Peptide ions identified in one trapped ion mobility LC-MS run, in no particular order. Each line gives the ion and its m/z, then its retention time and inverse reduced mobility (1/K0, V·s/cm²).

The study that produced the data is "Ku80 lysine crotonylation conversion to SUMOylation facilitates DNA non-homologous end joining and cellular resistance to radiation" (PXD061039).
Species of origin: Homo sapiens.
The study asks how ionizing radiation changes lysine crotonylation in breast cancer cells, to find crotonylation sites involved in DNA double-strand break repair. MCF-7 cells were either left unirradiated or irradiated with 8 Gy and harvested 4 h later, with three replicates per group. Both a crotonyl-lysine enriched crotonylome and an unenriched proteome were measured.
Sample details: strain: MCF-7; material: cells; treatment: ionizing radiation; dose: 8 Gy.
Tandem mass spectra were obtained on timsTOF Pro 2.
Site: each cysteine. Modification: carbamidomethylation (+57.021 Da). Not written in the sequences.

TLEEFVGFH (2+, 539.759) RT 47.2 min; 1/K0 = 0.861
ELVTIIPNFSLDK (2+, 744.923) RT 72.9 min; 1/K0 = 1.034
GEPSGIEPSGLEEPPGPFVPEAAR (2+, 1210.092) RT 57.0 min; 1/K0 = 1.282
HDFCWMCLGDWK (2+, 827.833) RT 62.1 min; 1/K0 = 1.069
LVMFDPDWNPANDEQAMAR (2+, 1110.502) RT 66.9 min; 1/K0 = 1.237
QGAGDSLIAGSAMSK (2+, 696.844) RT 22.4 min; 1/K0 = 0.998
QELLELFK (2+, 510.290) RT 55.6 min; 1/K0 = 0.908
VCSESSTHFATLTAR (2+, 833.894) RT 15.1 min; 1/K0 = 1.093
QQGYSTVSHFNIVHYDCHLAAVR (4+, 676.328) RT 35.9 min; 1/K0 = 0.950
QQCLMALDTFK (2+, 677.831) RT 45.2 min; 1/K0 = 1.004
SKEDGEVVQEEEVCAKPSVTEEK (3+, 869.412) RT 15.7 min; 1/K0 = 0.971
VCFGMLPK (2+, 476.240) RT 34.2 min; 1/K0 = 0.837
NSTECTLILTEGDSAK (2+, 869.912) RT 30.2 min; 1/K0 = 1.111
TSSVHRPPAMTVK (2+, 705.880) RT 5.8 min; 1/K0 = 0.984
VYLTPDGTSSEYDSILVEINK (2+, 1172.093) RT 69.2 min; 1/K0 = 1.282
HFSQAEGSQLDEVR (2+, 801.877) RT 12.5 min; 1/K0 = 1.043
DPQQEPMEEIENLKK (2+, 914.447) RT 35.4 min; 1/K0 = 1.121
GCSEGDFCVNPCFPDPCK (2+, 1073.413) RT 45.6 min; 1/K0 = 1.162
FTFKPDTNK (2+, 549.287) RT 10.1 min; 1/K0 = 0.878
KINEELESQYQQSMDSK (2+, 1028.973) RT 20.5 min; 1/K0 = 1.174
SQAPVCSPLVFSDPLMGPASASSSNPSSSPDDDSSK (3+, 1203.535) RT 71.1 min; 1/K0 = 1.098
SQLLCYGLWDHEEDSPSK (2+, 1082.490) RT 44.9 min; 1/K0 = 1.247
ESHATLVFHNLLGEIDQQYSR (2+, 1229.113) RT 60.9 min; 1/K0 = 1.348
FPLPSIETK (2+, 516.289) RT 42.1 min; 1/K0 = 0.849
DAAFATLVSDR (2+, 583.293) RT 39.5 min; 1/K0 = 0.901
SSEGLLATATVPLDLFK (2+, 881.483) RT 81.2 min; 1/K0 = 1.139
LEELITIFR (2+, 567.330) RT 63.8 min; 1/K0 = 0.905
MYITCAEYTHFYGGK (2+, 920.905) RT 37.1 min; 1/K0 = 1.157
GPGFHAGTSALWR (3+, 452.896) RT 25.6 min; 1/K0 = 0.761
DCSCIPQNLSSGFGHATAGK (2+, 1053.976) RT 32.7 min; 1/K0 = 1.209
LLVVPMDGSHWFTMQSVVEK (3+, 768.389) RT 74.3 min; 1/K0 = 0.934
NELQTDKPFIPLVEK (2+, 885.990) RT 44.5 min; 1/K0 = 1.143
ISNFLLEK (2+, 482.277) RT 33.1 min; 1/K0 = 0.840
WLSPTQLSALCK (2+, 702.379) RT 51.1 min; 1/K0 = 1.004
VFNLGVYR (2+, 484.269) RT 35.3 min; 1/K0 = 0.815
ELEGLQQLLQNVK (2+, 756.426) RT 70.2 min; 1/K0 = 1.056
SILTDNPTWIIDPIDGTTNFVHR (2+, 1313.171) RT 79.0 min; 1/K0 = 1.341
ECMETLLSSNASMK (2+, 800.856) RT 37.4 min; 1/K0 = 1.045
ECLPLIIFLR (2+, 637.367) RT 81.2 min; 1/K0 = 0.953
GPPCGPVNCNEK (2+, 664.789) RT 6.4 min; 1/K0 = 0.918
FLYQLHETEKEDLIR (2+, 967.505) RT 34.0 min; 1/K0 = 1.211
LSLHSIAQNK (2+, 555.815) RT 11.2 min; 1/K0 = 0.920
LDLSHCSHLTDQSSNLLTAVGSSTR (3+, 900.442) RT 45.9 min; 1/K0 = 1.033
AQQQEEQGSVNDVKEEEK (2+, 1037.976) RT 6.1 min; 1/K0 = 1.139